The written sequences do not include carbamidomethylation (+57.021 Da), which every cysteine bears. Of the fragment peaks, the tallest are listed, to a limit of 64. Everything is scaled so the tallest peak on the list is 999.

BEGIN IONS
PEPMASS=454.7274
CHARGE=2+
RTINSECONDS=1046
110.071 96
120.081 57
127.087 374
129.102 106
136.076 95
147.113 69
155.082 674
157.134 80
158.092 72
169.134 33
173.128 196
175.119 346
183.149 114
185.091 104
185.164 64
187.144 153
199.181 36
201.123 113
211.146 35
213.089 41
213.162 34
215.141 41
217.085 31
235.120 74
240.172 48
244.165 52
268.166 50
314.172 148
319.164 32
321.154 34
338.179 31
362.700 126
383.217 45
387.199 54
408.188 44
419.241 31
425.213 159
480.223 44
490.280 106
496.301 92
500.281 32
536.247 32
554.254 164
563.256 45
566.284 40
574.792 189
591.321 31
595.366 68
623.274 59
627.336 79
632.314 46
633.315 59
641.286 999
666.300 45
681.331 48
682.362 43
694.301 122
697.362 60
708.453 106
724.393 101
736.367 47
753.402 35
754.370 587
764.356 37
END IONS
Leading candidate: GPLSESYR [99%]
Modifications: none
Calculated mass: 907.4399 Da
Bond coverage: 6 of 7
Cleavage: one end was not made by the enzyme
Order not fixed by the main ion series: G1-P2
Fragment ions:
ion	m/z
y1	175.119
y2	338.179
y3	425.213
y4	554.254
y5	641.286
y6	754.370
b2	155.082
b3	268.166
y1-NH3	158.092
y3-NH3	408.188
y4-H2O	536.247
y5-H2O	623.274
y6-H2O	736.367
a2	127.087
a3	240.172
int(LS-CO)	173.128
int(LS)	201.123
Imm-Y	136.076

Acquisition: The biological source of the sample is Bos taurus. Proteins were proteolysed with trypsin. The measurements used Q Exactive HF as the mass spectrometer and HCD for fragmentation.